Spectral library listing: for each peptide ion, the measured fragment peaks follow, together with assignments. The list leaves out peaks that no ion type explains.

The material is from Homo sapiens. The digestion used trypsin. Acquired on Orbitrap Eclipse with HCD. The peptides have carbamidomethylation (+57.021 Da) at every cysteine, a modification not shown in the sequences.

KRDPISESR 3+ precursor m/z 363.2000
688.357;156 = y6
591.308;89 = y5
497.283;63 = b4
480.254;106 = y8^2
478.225;999 = y4
400.231;245 = b3
391.196;93 = y3
383.202;164 = b3-17
344.687;71 = y6^2
268.178;72 = b2-17
262.151;318 = y2
245.124;69 = y2-17
240.632;50 = b4-17^2
200.618;232 = b3^2
192.106;275 = b3-17^2
175.119;238 = y1
158.092;69 = y1-17
Estimated confidence: 0.99

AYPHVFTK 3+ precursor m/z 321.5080
631.356;133 = y5
494.296;121 = y4
485.252;21 = internal HVFT
481.257;27 = internal PHVF
395.229;106 = y3
384.203;31 = internal HVF
364.708;205 = y6^2
355.702;23 = y6-18^2
334.188;48 = internal PHV
316.182;254 = y5^2
248.161;117 = y2
237.134;89 = internal HV
235.119;277 = internal PH
230.150;18 = y2-18
209.139;60 = internal HV-28
207.112;399 = a2
147.113;134 = y1
136.076;999 = immonium Y
130.086;130 = y1-17
129.102;188 = y1-18
120.081;44 = immonium F
Estimated confidence: 0.99

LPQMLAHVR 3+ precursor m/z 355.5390
854.466;353 = y7
837.434;125 = y7-17
726.408;893 = y6
595.365;615 = y5
482.283;641 = y4
476.267;285 = y8^2
427.737;106 = y7^2
419.226;648 = y7-17^2
411.247;425 = y3
357.160;220 = internal PQM
317.845;999 = y8^3
298.187;118 = y5^2
274.187;342 = y2
226.119;497 = internal PQ
206.127;248 = y3^2
198.124;178 = internal PQ-28
183.149;117 = a2
175.119;491 = y1
Estimated confidence: 0.99